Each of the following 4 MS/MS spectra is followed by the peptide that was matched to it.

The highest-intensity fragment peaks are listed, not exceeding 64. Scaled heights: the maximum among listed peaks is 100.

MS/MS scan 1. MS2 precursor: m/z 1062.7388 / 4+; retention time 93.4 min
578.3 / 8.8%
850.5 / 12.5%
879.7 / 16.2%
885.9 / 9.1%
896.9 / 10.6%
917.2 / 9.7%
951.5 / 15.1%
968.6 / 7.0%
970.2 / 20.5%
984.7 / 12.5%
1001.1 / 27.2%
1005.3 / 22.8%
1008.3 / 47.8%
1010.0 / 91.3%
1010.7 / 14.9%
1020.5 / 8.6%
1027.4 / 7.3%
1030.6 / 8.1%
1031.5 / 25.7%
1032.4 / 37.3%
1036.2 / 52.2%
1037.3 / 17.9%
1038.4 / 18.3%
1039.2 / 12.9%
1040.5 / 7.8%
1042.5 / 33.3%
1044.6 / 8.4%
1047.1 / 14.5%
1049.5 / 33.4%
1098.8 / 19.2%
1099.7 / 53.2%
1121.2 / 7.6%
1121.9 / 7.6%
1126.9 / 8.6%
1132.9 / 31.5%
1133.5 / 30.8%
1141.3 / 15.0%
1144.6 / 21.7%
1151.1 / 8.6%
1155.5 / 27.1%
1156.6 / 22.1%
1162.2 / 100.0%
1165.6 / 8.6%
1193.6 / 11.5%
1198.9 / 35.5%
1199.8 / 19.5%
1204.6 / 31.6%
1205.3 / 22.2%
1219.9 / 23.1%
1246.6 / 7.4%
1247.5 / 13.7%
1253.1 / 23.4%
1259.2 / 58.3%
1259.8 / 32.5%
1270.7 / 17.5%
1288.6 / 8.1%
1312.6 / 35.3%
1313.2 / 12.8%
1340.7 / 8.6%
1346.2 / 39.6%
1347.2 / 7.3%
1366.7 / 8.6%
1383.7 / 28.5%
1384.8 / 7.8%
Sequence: VLTC(cam)YQSTTTADC(cam)TAHPAVANM(ox)QDIVLDGFTGTTSGHYK
Est. probability: 0.98
Close rivals: -
PTMs: carbamidomethylation on C4, carbamidomethylation on C13 and oxidation on M22
Formula: C180H279N49O64S3
Backbone bonds with an ion: 10 of 38
Species: Verticillium longisporum
Interpreted peaks:
578.3 / 8.8% (y11++ or b10++)
850.5 / 12.5% (y8)
879.7 / 16.2% (unknown)
885.9 / 9.1% (unknown)
896.9 / 10.6% (unknown)
917.2 / 9.7% (unknown)
951.5 / 15.1% (y9)
968.6 / 7.0% (unknown)
970.2 / 20.5% (unknown)
984.7 / 12.5% (unknown)
1001.1 / 27.2% (unknown)
1005.3 / 22.8% (unknown)
1008.3 / 47.8% (y28+++)
1010.0 / 91.3% (unknown)
1010.7 / 14.9% (unknown)
1020.5 / 8.6% (unknown)
1027.4 / 7.3% (unknown)
1030.6 / 8.1% (b19-H2O++)
1031.5 / 25.7% (unknown)
1032.4 / 37.3% (unknown)
1036.2 / 52.2% (unknown)
1037.3 / 17.9% (unknown)
1038.4 / 18.3% (unknown)
1039.2 / 12.9% (unknown)
1040.5 / 7.8% (unknown)
1042.5 / 33.3% (unknown)
1044.6 / 8.4% (unknown)
1047.1 / 14.5% (unknown)
1049.5 / 33.4% (unknown)
1098.8 / 19.2% (unknown)
1099.7 / 53.2% (unknown)
1121.2 / 7.6% (unknown)
1121.9 / 7.6% (unknown)
1126.9 / 8.6% (unknown)
1132.9 / 31.5% (y32+++)
1133.5 / 30.8% (unknown)
1141.3 / 15.0% (unknown)
1144.6 / 21.7% (unknown)
1151.1 / 8.6% (unknown)
1155.5 / 27.1% (y11 or b10)
1156.6 / 22.1% (unknown)
1162.2 / 100.0% (y33+++ or y22-H2O++)
1165.6 / 8.6% (unknown)
1193.6 / 11.5% (unknown)
1198.9 / 35.5% (unknown)
1199.8 / 19.5% (unknown)
1204.6 / 31.6% (y34+++)
1205.3 / 22.2% (unknown)
1219.9 / 23.1% (y23++)
1246.6 / 7.4% (unknown)
1247.5 / 13.7% (unknown)
1253.1 / 23.4% (unknown)
1259.2 / 58.3% (y35+++)
1259.8 / 32.5% (unknown)
1270.7 / 17.5% (y12)
1288.6 / 8.1% (unknown)
1312.6 / 35.3% (y36+++)
1313.2 / 12.8% (unknown)
1340.7 / 8.6% (unknown)
1346.2 / 39.6% (y37+++)
1347.2 / 7.3% (unknown)
1366.7 / 8.6% (unknown)
1383.7 / 28.5% (y13 or b25++)
1384.8 / 7.8% (unknown)

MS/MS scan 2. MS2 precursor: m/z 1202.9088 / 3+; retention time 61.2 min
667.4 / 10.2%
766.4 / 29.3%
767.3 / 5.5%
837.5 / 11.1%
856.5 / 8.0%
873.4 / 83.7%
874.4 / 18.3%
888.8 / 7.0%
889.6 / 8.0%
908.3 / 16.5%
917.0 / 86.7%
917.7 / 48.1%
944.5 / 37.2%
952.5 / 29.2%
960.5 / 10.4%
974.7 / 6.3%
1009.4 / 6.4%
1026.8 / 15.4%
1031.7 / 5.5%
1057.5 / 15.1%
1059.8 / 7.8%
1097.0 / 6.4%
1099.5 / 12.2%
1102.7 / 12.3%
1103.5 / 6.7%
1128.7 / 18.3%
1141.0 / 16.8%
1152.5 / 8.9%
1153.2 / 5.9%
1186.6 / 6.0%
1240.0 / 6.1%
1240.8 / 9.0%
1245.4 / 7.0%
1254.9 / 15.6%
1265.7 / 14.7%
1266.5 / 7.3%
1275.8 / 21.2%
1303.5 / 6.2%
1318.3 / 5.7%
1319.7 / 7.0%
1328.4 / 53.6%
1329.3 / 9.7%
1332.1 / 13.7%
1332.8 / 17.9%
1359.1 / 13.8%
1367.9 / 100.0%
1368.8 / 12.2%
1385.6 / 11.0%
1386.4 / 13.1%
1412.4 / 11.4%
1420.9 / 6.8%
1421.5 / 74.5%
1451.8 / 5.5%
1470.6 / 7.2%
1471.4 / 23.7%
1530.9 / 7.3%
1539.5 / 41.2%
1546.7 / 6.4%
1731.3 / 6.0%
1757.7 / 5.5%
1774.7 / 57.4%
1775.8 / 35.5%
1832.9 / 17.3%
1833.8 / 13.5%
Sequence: SVDEVHVADFGFNELDGPLNWHALAPGNINC(cam)AK
Est. probability: 0.99
Close rivals: -
PTMs: carbamidomethylation on C31
Formula: C160H236N44O50S
Backbone bonds with an ion: 19 of 32
Interpreted peaks:
667.4 / 10.2% (b6)
766.4 / 29.3% (b7)
767.3 / 5.5% (b7 isotope)
837.5 / 11.1% (b8)
856.5 / 8.0% (y8-NH3)
873.4 / 83.7% (y8)
874.4 / 18.3% (y8 isotope)
888.8 / 7.0% (unknown)
889.6 / 8.0% (unknown)
908.3 / 16.5% (unknown)
917.0 / 86.7% (y17++)
917.7 / 48.1% (unknown)
944.5 / 37.2% (y9)
952.5 / 29.2% (b9)
960.5 / 10.4% (unknown)
974.7 / 6.3% (y18++)
1009.4 / 6.4% (unknown)
1026.8 / 15.4% (y28+++)
1031.7 / 5.5% (unknown)
1057.5 / 15.1% (y10)
1059.8 / 7.8% (y29+++)
1097.0 / 6.4% (unknown)
1099.5 / 12.2% (b10)
1102.7 / 12.3% (y30+++)
1103.5 / 6.7% (unknown)
1128.7 / 18.3% (y11)
1141.0 / 16.8% (y31+++)
1152.5 / 8.9% (y21++)
1153.2 / 5.9% (unknown)
1186.6 / 6.0% (unknown)
1240.0 / 6.1% (b22++)
1240.8 / 9.0% (unknown)
1245.4 / 7.0% (unknown)
1254.9 / 15.6% (y23++)
1265.7 / 14.7% (y12)
1266.5 / 7.3% (y12 isotope)
1275.8 / 21.2% (b23++)
1303.5 / 6.2% (b12)
1318.3 / 5.7% (unknown)
1319.7 / 7.0% (unknown)
1328.4 / 53.6% (y24++)
1329.3 / 9.7% (unknown)
1332.1 / 13.7% (b24++)
1332.8 / 17.9% (unknown)
1359.1 / 13.8% (unknown)
1367.9 / 100.0% (b25++)
1368.8 / 12.2% (unknown)
1385.6 / 11.0% (y25++)
1386.4 / 13.1% (unknown)
1412.4 / 11.4% (y26-H2O++)
1420.9 / 6.8% (unknown)
1421.5 / 74.5% (y26++)
1451.8 / 5.5% (y13)
1470.6 / 7.2% (y27++)
1471.4 / 23.7% (unknown)
1530.9 / 7.3% (unknown)
1539.5 / 41.2% (y28++)
1546.7 / 6.4% (b14)
1731.3 / 6.0% (unknown)
1757.7 / 5.5% (unknown)
1774.7 / 57.4% (b16)
1775.8 / 35.5% (unknown)
1832.9 / 17.3% (y17)
1833.8 / 13.5% (y17 isotope)

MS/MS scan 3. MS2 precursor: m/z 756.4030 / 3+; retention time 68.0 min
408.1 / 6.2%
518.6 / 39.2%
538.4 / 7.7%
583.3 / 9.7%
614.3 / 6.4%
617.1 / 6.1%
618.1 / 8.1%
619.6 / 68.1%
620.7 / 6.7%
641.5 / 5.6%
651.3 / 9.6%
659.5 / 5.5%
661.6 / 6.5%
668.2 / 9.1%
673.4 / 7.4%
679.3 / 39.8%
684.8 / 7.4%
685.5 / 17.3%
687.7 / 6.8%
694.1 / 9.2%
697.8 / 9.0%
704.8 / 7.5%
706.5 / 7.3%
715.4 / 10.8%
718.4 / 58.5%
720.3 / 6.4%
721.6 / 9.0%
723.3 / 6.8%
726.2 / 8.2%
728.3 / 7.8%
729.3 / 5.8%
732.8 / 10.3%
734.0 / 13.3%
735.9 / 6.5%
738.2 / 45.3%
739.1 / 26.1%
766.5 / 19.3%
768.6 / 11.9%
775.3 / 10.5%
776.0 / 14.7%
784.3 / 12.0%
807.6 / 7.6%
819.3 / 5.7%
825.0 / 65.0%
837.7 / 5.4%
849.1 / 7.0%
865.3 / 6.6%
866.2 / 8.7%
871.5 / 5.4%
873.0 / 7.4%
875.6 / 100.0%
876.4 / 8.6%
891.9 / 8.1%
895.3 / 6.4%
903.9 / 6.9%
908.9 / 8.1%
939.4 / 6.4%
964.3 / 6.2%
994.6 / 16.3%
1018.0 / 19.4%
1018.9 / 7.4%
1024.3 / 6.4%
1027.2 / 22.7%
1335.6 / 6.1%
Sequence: DVPIILSGLDYDTFVTPVFR
Est. probability: 0.90
Close rivals: -
PTMs: none
Formula: C107H163N23O31
Backbone bonds with an ion: 6 of 19
Interpreted peaks:
408.1 / 6.2% (unknown)
518.6 / 39.2% (y4)
538.4 / 7.7% (b5)
583.3 / 9.7% (unknown)
614.3 / 6.4% (unknown)
617.1 / 6.1% (unknown)
618.1 / 8.1% (unknown)
619.6 / 68.1% (y5)
620.7 / 6.7% (y5 isotope)
641.5 / 5.6% (unknown)
651.3 / 9.6% (b6 or b12++)
659.5 / 5.5% (unknown)
661.6 / 6.5% (unknown)
668.2 / 9.1% (unknown)
673.4 / 7.4% (unknown)
679.3 / 39.8% (unknown)
684.8 / 7.4% (unknown)
685.5 / 17.3% (unknown)
687.7 / 6.8% (unknown)
694.1 / 9.2% (unknown)
697.8 / 9.0% (unknown)
704.8 / 7.5% (unknown)
706.5 / 7.3% (unknown)
715.4 / 10.8% (unknown)
718.4 / 58.5% (y6)
720.3 / 6.4% (unknown)
721.6 / 9.0% (unknown)
723.3 / 6.8% (unknown)
726.2 / 8.2% (unknown)
728.3 / 7.8% (unknown)
729.3 / 5.8% (unknown)
732.8 / 10.3% (unknown)
734.0 / 13.3% (unknown)
735.9 / 6.5% (unknown)
738.2 / 45.3% (b7)
739.1 / 26.1% (b7 isotope)
766.5 / 19.3% (b14-H2O++)
768.6 / 11.9% (unknown)
775.3 / 10.5% (b14++)
776.0 / 14.7% (unknown)
784.3 / 12.0% (unknown)
807.6 / 7.6% (unknown)
819.3 / 5.7% (unknown)
825.0 / 65.0% (b15++)
837.7 / 5.4% (unknown)
849.1 / 7.0% (unknown)
865.3 / 6.6% (unknown)
866.2 / 8.7% (unknown)
871.5 / 5.4% (unknown)
873.0 / 7.4% (unknown)
875.6 / 100.0% (b16++)
876.4 / 8.6% (unknown)
891.9 / 8.1% (unknown)
895.3 / 6.4% (unknown)
903.9 / 6.9% (unknown)
908.9 / 8.1% (unknown)
939.4 / 6.4% (unknown)
964.3 / 6.2% (unknown)
994.6 / 16.3% (unknown)
1018.0 / 19.4% (y18-H2O++)
1018.9 / 7.4% (unknown)
1024.3 / 6.4% (unknown)
1027.2 / 22.7% (y18++)
1335.6 / 6.1% (unknown)

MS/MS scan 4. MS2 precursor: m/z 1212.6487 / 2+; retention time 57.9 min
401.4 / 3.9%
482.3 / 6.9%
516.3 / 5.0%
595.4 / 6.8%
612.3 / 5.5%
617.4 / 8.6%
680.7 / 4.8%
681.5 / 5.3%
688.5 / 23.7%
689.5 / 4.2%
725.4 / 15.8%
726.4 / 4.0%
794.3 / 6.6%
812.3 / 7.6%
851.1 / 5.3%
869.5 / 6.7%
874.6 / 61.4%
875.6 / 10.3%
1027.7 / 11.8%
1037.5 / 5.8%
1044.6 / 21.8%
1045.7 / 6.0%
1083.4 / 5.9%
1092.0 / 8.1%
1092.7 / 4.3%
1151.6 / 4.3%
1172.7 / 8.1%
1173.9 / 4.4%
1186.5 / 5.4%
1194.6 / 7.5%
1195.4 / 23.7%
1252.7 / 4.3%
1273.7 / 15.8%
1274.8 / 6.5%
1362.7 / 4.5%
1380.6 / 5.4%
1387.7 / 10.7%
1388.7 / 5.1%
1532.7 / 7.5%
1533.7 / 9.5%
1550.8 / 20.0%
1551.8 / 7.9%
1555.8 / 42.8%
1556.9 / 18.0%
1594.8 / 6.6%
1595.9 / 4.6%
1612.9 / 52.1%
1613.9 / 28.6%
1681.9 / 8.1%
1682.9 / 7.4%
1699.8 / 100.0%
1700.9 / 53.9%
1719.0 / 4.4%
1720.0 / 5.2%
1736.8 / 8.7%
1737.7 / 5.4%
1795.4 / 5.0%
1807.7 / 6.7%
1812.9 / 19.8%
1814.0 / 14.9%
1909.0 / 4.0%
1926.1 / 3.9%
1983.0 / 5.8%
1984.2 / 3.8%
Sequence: IQEAGLISGPANTQGIWATDLLR
Est. probability: 0.99
Close rivals: -
PTMs: none
Formula: C107H174N30O34
Backbone bonds with an ion: 16 of 22
Interpreted peaks:
401.4 / 3.9% (y3)
482.3 / 6.9% (b5-NH3)
516.3 / 5.0% (y4)
595.4 / 6.8% (b6-NH3)
612.3 / 5.5% (b6)
617.4 / 8.6% (y5)
680.7 / 4.8% (unknown)
681.5 / 5.3% (unknown)
688.5 / 23.7% (y6)
689.5 / 4.2% (y6 isotope)
725.4 / 15.8% (b7)
726.4 / 4.0% (b7 isotope)
794.3 / 6.6% (b8-H2O)
812.3 / 7.6% (b8)
851.1 / 5.3% (unknown)
869.5 / 6.7% (b9)
874.6 / 61.4% (y7)
875.6 / 10.3% (y7 isotope)
1027.7 / 11.8% (y20++ or y9-NH3)
1037.5 / 5.8% (b11)
1044.6 / 21.8% (y9)
1045.7 / 6.0% (y9 isotope)
1083.4 / 5.9% (unknown)
1092.0 / 8.1% (y21++)
1092.7 / 4.3% (unknown)
1151.6 / 4.3% (b12)
1172.7 / 8.1% (y10)
1173.9 / 4.4% (unknown)
1186.5 / 5.4% (unknown)
1194.6 / 7.5% (unknown)
1195.4 / 23.7% (unknown)
1252.7 / 4.3% (b13)
1273.7 / 15.8% (y11)
1274.8 / 6.5% (y11 isotope)
1362.7 / 4.5% (b14-H2O)
1380.6 / 5.4% (b14)
1387.7 / 10.7% (y12)
1388.7 / 5.1% (y12 isotope)
1532.7 / 7.5% (unknown)
1533.7 / 9.5% (b16-NH3)
1550.8 / 20.0% (b16)
1551.8 / 7.9% (b16 isotope)
1555.8 / 42.8% (y14)
1556.9 / 18.0% (y14 isotope)
1594.8 / 6.6% (y15-H2O)
1595.9 / 4.6% (unknown)
1612.9 / 52.1% (y15)
1613.9 / 28.6% (y15 isotope)
1681.9 / 8.1% (y16-H2O)
1682.9 / 7.4% (unknown)
1699.8 / 100.0% (y16)
1700.9 / 53.9% (y16 isotope)
1719.0 / 4.4% (b17-H2O)
1720.0 / 5.2% (b17-NH3)
1736.8 / 8.7% (b17)
1737.7 / 5.4% (b17 isotope)
1795.4 / 5.0% (unknown)
1807.7 / 6.7% (unknown)
1812.9 / 19.8% (y17)
1814.0 / 14.9% (y17 isotope)
1909.0 / 4.0% (unknown)
1926.1 / 3.9% (y18)
1983.0 / 5.8% (y19)
1984.2 / 3.8% (y19 isotope)

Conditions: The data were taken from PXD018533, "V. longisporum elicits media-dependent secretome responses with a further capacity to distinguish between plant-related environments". Source species: Verticillium longisporum. The study compares the secreted proteins (exoproteome) of the vascular plant pathogen Verticillium longisporum grown in different media, including non-plant media, pectin-rich simulated xylem medium and xylem sap extracted from Brassica napus. Pre-grown mycelium was shifted into each medium for four days, and supernatant proteins were analysed by gel-based label-free LC-MS/MS. Supernatant proteins precipitated with TCA/acetone, separated by 12% SDS-PAGE, lanes cut into ten slices, in-gel trypsin digestion; C18 PepMap nano-LC with LTQ Velos Pro MS/MS; Proteome Discoverer Sequest/Mascot search, spectral counting. Sample conditions: strain: Vl43; material: culture supernatant (exoproteome); medium: simulated xylem medium; time: 4 days in test medium after 4 days pre-culture. Digestion enzyme: trypsin. Note that the data were acquired on LTQ Orbitrap Velos with CID fragmentation. MS2 resolution: low (0.5 m/z tolerance).